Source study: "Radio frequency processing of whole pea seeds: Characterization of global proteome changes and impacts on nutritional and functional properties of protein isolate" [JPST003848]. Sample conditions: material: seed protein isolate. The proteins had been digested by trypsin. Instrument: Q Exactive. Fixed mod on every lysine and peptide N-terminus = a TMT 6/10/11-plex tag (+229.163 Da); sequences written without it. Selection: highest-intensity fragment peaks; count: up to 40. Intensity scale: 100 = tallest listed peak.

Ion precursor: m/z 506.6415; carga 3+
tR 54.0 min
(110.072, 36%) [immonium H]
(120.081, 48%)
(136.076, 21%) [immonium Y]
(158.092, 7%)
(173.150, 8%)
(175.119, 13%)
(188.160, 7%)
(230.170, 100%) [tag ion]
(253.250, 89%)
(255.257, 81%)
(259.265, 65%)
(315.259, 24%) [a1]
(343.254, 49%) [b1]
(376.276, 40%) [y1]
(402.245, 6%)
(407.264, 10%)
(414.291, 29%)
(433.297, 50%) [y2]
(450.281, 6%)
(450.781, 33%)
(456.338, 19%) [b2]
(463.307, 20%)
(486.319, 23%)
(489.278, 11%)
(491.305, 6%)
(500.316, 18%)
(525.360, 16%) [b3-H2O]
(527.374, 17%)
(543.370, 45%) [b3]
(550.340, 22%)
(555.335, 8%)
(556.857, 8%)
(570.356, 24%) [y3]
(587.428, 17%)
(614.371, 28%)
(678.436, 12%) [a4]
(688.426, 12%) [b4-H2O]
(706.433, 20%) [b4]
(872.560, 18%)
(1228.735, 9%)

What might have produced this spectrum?
ILSYIEHGK
Confidence in the match: 98%
Could also be: n/a

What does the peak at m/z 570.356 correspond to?
Identity of m/z 570.356: y3 - the last 3 residues (HGK), charge 1+.